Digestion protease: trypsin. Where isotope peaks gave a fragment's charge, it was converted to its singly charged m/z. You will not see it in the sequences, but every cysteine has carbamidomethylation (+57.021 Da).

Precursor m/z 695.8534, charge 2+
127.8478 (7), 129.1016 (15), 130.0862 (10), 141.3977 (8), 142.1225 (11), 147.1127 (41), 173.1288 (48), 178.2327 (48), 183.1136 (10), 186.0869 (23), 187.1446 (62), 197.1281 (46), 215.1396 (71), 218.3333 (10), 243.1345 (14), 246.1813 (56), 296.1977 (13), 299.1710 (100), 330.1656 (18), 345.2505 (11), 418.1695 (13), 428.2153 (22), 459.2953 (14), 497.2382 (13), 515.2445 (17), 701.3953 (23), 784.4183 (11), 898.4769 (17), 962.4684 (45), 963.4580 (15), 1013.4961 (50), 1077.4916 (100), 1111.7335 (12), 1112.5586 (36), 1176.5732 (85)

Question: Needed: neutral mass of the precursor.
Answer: It comes to 1389.692 Da, via (m/z − 1.00728) × 2.

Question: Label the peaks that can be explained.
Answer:
129.1016  y1-H2O
130.0862  y1-NH3
147.1127  y1
187.1446  a2
197.1281  b2-H2O
215.1396  b2
246.1813  y2
296.1977  b3-H2O
345.2505  y3
459.2953  y4
701.3953  y6
898.4769  y8-CH4SO
962.4684  y8
1013.4961  y9-CH4SO
1077.4916  y9
1176.5732  y10

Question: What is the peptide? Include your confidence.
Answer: ITVDNM[Oxidation]NQNVVK
Match probability: 99%
Also possible: n/a